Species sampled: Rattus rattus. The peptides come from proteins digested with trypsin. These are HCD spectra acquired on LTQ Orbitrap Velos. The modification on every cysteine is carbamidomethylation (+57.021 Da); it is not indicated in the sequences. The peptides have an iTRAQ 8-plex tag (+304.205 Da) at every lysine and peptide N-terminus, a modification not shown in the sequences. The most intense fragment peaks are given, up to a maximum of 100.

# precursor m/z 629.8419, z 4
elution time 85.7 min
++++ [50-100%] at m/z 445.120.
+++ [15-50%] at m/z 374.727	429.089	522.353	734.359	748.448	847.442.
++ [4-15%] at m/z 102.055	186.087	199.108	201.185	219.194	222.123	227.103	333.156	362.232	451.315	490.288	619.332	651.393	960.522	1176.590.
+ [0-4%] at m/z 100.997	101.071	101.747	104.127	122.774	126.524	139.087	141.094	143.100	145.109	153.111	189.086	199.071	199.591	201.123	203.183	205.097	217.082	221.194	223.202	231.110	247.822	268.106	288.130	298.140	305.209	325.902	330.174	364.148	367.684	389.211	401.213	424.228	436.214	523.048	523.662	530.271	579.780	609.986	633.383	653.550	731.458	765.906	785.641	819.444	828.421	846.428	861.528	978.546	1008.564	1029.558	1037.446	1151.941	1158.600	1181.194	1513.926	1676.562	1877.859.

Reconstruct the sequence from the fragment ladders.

With m/z 629.8419 and charge 4+, the precursor has a neutral mass of 2515.338 Da.

The y ladder begins at 19.018 (water plus a proton) and is read from the C-terminus:
y1 451.315: +432.297 = K(+304.21)
y2 522.353: +71.038 = A
y3 651.393: +129.040 = E
y4 748.448: +97.055 = P
y5 861.528: +113.080 = L/I
Last y ion to whole peptide (MH+): 1654.82 = an open gap

Series: b; read from: N-terminus; start: a proton (1.007):
b1 362.232: +361.225 = G with the terminal +304.21
b2 490.288: +128.056 = Q
b3 619.332: +129.044 = E
b4 734.359: +115.027 = D
b5 847.442: +113.083 = L/I
b6 960.522: +113.080 = L/I
b8 1176.590: +216.068 = a gap that may be D + T, or E + S (this step gives no order)

Joining the ladders at b 1176.590 and y 861.528: 479.24 = an open gap

Reading, N- to C-terminus: GQEDLL<gap 216.068><gap 479.24>LPEAK (unresolved stretches are given as masses). I and L are not distinguished.

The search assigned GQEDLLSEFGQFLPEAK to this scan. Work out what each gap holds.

SE weighs 216.075, for the gap of 216.068.
FGQF weighs 479.217, for the gap of 479.24.
Whole peptide: calculated 2515.342 Da, measured 2515.338.

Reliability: 99%
Matched peaks: [(451.315, "y1"), (522.353, "y2"), (651.393, "y3"), (748.448, "y4"), (374.727, "y4²⁺"), (861.528, "y5"), (362.232, "b1"), (490.288, "b2"), (619.332, "b3"), (734.359, "b4"), (847.442, "b5"), (960.522, "b6"), (1176.590, "b8"), (633.383, "y3-H2O"), (1029.558, "b7-H2O"), (1158.600, "b8-H2O"), (819.444, "a5"), (186.087, "internal-GQ"), (189.086, "internal-SE-CO"), (199.071, "internal-SE-H2O"), (199.108, "internal-PE-CO"), (201.123, "internal-LS"), (205.097, "internal-FG"), (217.082, "internal-SE"), (227.103, "internal-PE"), (298.140, "internal-PEA"), (333.156, "internal-FGQ"), (364.148, "internal-SEF"), (389.211, "internal-QFL"), (101.071, "immonium Q"), (102.055, "immonium E"), (305.209, "whole tag")]